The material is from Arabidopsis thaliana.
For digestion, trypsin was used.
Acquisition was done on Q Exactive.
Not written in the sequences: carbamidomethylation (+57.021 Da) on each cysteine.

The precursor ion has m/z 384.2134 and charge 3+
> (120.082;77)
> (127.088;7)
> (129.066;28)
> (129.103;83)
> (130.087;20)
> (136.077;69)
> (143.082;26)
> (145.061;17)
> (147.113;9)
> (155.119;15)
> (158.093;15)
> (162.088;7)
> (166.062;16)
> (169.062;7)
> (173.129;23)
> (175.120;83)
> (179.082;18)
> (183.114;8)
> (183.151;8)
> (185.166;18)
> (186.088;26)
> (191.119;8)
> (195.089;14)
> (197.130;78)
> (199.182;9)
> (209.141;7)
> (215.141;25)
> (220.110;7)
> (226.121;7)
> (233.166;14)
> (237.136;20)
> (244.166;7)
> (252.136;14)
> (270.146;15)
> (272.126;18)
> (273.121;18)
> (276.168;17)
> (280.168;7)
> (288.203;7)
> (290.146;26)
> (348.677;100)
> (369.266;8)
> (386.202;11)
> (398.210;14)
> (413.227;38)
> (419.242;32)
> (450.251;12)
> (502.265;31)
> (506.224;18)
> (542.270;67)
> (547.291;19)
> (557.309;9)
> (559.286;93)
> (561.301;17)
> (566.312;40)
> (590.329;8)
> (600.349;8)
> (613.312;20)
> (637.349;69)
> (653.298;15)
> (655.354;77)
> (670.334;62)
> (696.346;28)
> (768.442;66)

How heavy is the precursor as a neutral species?
1149.618 Da, which is the difference m/z − 1.00728 multiplied by 3.

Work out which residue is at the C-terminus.
Residue: arginine (R).

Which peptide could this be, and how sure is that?
EILVHGPTER, 99%

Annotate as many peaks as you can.
158.09 → y1-NH3
175.12 → y1
215.14 → a2
348.68 → y6++
398.21 → y7++
502.27 → y4
559.29 → y5
696.35 → y6